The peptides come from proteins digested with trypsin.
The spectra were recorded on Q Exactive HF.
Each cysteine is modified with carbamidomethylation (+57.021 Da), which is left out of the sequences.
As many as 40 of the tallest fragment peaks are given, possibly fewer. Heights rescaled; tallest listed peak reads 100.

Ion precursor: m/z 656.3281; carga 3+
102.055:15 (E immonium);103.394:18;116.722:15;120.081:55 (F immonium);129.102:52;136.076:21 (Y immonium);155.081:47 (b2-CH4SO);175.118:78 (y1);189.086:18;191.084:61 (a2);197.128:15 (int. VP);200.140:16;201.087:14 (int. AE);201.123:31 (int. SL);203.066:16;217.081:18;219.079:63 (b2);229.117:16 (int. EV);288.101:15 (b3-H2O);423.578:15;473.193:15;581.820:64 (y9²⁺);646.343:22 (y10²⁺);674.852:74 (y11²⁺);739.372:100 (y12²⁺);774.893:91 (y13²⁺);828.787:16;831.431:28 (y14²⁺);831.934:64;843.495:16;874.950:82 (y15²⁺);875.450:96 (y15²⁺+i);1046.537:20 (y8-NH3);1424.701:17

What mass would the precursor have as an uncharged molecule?
Neutral mass = 3 × (m/z − 1.00728) = 1965.962 Da.

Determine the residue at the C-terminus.
Arginine, symbol R.

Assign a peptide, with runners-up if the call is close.
M[+15.9949]ASLAEGEVPVFYRPER
Certainty: 99%

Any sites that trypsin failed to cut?
Count: 0.

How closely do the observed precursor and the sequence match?
A theoretical m/z of 656.3279 puts the error at +0.3 ppm.

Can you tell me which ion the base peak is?
m/z 739.372, ion y12²⁺, the last 12 residues (EGEVPVFYRPER), charge 2+.

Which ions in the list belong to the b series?
b2.